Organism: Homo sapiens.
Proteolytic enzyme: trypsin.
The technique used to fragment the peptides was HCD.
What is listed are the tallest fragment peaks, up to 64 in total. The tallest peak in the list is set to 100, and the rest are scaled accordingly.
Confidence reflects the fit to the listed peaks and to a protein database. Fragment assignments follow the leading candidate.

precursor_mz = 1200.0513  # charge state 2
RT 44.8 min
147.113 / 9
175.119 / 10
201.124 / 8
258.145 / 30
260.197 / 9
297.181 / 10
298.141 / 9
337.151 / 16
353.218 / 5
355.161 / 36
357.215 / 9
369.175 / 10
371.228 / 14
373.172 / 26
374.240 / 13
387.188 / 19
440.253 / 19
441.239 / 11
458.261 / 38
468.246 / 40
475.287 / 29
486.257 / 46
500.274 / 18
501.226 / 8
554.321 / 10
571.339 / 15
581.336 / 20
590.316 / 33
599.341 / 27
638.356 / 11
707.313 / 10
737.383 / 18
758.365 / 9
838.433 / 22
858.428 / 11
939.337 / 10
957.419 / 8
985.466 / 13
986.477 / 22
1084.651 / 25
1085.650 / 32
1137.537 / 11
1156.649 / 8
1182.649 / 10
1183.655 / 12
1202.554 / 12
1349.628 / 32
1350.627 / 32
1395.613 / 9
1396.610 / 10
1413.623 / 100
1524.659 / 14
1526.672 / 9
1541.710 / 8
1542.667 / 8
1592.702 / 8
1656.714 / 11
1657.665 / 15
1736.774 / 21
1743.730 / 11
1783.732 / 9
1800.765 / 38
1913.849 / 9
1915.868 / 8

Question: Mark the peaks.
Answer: y1 +K 147.113, y2 +I 260.197, y3 +N 374.240, y4 +T 475.287, y5 +D 590.316, y6 +F 737.383, y7 +T 838.433, y8 +M[Oxidation] 985.466, y12 1413.623, y12 2+ 707.313, y14 +DQ 1656.714, y15 +S 1743.730, y16 +G 1800.765, y17 +L 1913.849, y17 2+ 957.419, b4 373.172, b5 +L 486.257, b6 +L 599.341, b9 +GSD 858.428, b10 +Q 986.477, y3-NH3 357.215, y4-NH3 458.261, y10-CH4SO 1137.537, y12-CH4SO 1349.628, y12-H2O 1395.613, y13-NH3 1524.659, y14-CH4SO 1592.702, y16-CH4SO 1736.774, y16-NH3 1783.732, b3-H2O 298.141, b4-H2O 355.161, b5-H2O 468.246, b6-H2O 581.336, b7-H2O 638.356, a2 201.124, internal SGL 258.145, internal SGLL 371.228, y12-CH4SO 13C 1350.627, y12-H2O 13C 1396.610

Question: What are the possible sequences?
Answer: EVSGLLGSDQPDSEM[Oxidation]TFDTNIK (confidence 99%)